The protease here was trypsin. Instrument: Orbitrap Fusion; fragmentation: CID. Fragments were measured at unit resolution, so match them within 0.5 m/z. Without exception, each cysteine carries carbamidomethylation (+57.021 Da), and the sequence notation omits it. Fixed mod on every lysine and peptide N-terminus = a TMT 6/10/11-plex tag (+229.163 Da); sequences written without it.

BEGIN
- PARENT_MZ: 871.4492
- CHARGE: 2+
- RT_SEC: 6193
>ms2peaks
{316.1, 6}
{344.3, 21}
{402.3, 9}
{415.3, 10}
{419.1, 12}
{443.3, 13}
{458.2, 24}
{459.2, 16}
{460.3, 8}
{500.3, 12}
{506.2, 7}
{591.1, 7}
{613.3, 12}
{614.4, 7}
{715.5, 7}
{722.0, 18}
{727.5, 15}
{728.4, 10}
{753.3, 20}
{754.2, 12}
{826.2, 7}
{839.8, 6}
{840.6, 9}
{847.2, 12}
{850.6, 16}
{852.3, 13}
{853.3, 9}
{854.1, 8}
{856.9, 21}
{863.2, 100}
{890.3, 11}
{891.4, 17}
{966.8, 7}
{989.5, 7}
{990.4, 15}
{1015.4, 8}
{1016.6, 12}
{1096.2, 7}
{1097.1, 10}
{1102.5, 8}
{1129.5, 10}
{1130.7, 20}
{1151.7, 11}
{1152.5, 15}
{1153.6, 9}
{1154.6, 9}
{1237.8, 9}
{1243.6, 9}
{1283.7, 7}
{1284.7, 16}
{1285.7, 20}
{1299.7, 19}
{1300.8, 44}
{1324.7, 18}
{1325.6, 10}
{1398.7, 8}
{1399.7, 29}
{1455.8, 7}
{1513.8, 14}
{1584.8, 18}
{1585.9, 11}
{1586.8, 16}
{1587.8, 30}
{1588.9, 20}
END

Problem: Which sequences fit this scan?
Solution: NVGLNYVSCSPFR
Certainty: very high

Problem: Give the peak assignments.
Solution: 344.3 [b(1)], 402.3 [y(3)-NH3], 415.3 [a(2)], 443.3 [b(2)], 500.3 [b(3)], 506.2 [y(4)], 613.3 [b(4)], 727.5 [b(5)], 753.3 [y(6)], 754.2 [y(6)+i], 852.3 [y(7)], 853.3 [y(7)+i], 989.5 [b(7)], 1015.4 [y(8)], 1129.5 [y(9)], 1299.7 [y(11)], 1398.7 [y(12)]

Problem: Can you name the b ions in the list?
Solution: b1, b2, b3, b4, b5 and b7.